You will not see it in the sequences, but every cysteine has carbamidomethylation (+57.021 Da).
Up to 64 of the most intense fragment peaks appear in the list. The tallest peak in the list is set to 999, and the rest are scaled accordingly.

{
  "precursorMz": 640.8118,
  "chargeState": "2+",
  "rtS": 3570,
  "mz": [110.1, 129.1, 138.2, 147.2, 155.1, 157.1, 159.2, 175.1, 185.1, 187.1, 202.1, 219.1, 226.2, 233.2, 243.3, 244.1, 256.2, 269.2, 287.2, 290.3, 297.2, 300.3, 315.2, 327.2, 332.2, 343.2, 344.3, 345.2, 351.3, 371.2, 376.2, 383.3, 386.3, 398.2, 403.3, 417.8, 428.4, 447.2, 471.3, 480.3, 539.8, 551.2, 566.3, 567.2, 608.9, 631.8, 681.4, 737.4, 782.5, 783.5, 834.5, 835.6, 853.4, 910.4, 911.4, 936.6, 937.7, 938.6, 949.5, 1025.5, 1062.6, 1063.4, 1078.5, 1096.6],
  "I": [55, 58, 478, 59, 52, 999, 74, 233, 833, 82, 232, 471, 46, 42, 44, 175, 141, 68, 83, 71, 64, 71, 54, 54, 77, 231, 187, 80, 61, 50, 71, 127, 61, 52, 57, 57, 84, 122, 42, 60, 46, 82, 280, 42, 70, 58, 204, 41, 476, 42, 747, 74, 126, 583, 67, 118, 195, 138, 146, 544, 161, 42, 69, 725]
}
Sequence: ALADGATDYLDR [99%]
Modified residues: none; Formula: C54H85N15O21; Bond coverage: 10 of 11; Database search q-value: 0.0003; Order not fixed by the main ion series: A1-L2
Assignments: 175.1 = y1 +R | 290.3 = y2 +D | 403.3 = y3 +L | 566.3 = y4 +Y | 681.4 = y5 +D | 782.5 = y6 +T | 853.4 = y7 +A | 910.4 = y8 +G | 1025.5 = y9 +D | 1096.6 = y10 +A | 185.1 = b2 +AL | 256.2 = b3 +A | 371.2 = b4 +D | 428.4 = b5 +G | 386.3 = y3-NH3 | 343.2 = a4 | 471.3 = a6 | 157.1 = a2 or y1-H2O | 631.8 = prec-H2O++ | 567.2 = y4 13C | 783.5 = y6 13C | 911.4 = y8 13C

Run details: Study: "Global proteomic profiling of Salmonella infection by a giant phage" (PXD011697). The sample is from Salmonella phage SPN3US. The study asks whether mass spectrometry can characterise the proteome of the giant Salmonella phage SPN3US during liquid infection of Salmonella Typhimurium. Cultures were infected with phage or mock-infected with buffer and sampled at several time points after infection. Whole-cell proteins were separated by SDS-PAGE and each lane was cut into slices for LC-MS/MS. The sample: material: cells; medium: M9CA medium with glucose. Digestion of the proteins employed trypsin. For these measurements the instrument was Orbitrap Fusion Lumos. Fragments were measured at unit resolution, so match them within 0.5 m/z.